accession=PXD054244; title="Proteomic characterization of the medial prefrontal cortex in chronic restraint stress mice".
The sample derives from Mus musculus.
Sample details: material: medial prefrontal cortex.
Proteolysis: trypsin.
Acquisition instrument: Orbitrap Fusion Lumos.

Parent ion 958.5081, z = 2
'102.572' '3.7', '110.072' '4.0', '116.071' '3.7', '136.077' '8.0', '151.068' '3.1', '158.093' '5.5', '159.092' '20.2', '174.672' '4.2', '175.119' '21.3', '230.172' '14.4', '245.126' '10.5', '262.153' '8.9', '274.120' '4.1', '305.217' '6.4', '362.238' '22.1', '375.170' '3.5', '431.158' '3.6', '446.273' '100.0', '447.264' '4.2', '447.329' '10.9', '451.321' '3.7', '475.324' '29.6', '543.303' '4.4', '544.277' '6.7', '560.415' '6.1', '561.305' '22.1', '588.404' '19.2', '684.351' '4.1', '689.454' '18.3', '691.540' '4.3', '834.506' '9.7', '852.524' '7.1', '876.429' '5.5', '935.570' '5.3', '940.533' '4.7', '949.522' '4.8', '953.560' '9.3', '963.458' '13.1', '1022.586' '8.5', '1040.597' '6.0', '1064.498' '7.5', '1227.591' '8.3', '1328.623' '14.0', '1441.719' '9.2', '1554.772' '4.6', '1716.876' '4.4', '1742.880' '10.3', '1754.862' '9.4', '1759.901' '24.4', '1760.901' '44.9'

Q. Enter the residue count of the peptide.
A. It has 14 residues.

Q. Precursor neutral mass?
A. Multiplying (m/z − 1.00728) by 2 gives a neutral mass of 1915.002 Da.

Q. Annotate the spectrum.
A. y1 +R 175.12, y2 +S 262.15, y4 +AL 446.27, y5 +D 561.31, y7 +WE 876.43, y8 +S 963.46, y9 +T 1064.50, y10 +Y 1227.59, y11 +T 1328.62, y12 +L 1441.72, y13 +L 1554.77, b1 +[TMTpro]-G 362.24, b2 +L 475.32, b3 +L 588.40, b4 +T 689.45, b5 +Y 852.52, b6 +T 953.56, b7 +S 1040.60, y1-NH3 158.09, y2-NH3 245.13, y5-NH3 544.28, b5-H2O 834.51, b6-H2O 935.57, b7-H2O 1022.59, a2 447.33, a3 560.42, parent-H2O 2+ 949.52, internal-SW 274.12, internal-TSW 375.17, internal-WED 431.16, immonium Y 136.08, immonium W 159.09, whole tag 305.22

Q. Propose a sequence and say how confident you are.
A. [TMTpro]-GLLTYTSWEDALSR [99%]

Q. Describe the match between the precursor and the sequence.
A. That is an error of +0.2 ppm, since the calculated m/z is 958.5079.

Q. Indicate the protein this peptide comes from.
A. NADH-ubiquinone oxidoreductase 75 kDa subunit, mitochondrial (Ndufs1, Q91VD9), residues 312 to 325.

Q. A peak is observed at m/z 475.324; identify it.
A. Peak at m/z 475.324, assigned b2: the first 2 residues (GL), charge 1+.